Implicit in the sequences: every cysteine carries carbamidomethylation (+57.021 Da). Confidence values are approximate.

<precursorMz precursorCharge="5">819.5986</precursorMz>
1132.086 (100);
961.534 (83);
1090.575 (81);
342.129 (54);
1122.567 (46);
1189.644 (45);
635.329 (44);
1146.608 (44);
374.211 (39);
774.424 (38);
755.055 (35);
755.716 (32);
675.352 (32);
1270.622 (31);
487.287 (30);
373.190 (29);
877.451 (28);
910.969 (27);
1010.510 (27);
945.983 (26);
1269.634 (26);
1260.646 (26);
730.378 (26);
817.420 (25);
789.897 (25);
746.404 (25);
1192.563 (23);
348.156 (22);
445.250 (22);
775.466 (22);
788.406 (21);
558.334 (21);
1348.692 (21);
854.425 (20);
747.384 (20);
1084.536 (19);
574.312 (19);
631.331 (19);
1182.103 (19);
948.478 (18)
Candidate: ILM(ox)LAGDFAEDYETM(ox)VPFQALQMVGHTVHAVCPDKK
Chance of being right: 90%
Modified residues: oxidation on M3 and oxidation on M15
Formula: C181H281N45O55S4
Theoretical neutral mass: 4092.9458 Da
Precursor error: +2.7 ppm
Source protein: Intracellular protease/amidase/DJ-1/PfpI family (Rmet_0310, Q1LRN0)
Residues: 22-57
Taxon: Cupriavidus metallidurans
Precursor neutral mass: 4092.957 Da
Residues the ladder does not order: I1-M3, G6-D7, E10-D11, Y12-V16, P17-Q19, A20-Q22, M23-V24, G25-H29, A30-K36
Peak annotations: 817.420: y7+ | 1348.692: y12+ | 789.897: y14++ | 945.983: y17++ | 1132.086: y20++ | 755.055: y20+++ | 374.211: b3+ | 487.287: b4+ | 558.334: b5+ | 730.378: b7+ | 877.451: b8+ | 948.478: b9+ | 1192.563: b11+ | 348.156: FAE internal | 373.190: LQM internal | 445.250: LM(ox)LA internal
Further peaks fit a co-eluting peptide: VPHNLNVSFNFVEGESLIMAIK/3 at m/z 820.10, with 675.352: b6+ | 774.424: b7+ | 961.534: y9+ | 1090.575: y10+ | 1122.567: b10+ | 1189.644: y11+ | 1269.634: b11+

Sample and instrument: This one is from Cupriavidus metallidurans CH34. Recorded for this sample: medium: Tris-buffered mineral salt medium with sodium gluconate. Protein cleavage by trypsin. Fragmentation by HCD; spectra measured on Orbitrap Exploris 480.